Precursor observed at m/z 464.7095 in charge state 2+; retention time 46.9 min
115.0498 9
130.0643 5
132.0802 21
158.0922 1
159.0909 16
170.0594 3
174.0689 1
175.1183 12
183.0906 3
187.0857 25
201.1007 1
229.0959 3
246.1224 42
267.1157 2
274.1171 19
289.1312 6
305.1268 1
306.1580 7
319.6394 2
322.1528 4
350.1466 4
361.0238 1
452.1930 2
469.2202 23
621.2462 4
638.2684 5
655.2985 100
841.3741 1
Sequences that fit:
  SWWYMR 99%
Mods: none | Chemical formula: C45H57N11O9S | Monoisotopic mass: 927.4061 Da | Matched intensity: 76% | Bonds covered: 5 of 5 | Source protein: Protein Wnt-2 (WNT2, P09544) | Order not shown by the fragments: none
What each peak is: 655.2985 (y4), 246.1224 (a2), 469.2202 (y3), 274.1171 (b2), 159.0909 (W immonium), 175.1183 (y1), 306.1580 (y2), 289.1312 (y2-17), 638.2684 (y4-17), 322.1528 (int(WY-28)), 350.1466 (int(WY)), 452.1930 (y3-17), 319.6394 (y4-17^2+), 158.0922 (y1-17), 841.3741 (y5)

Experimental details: The sample analysed here came from Homo sapiens. Frag. method: HCD.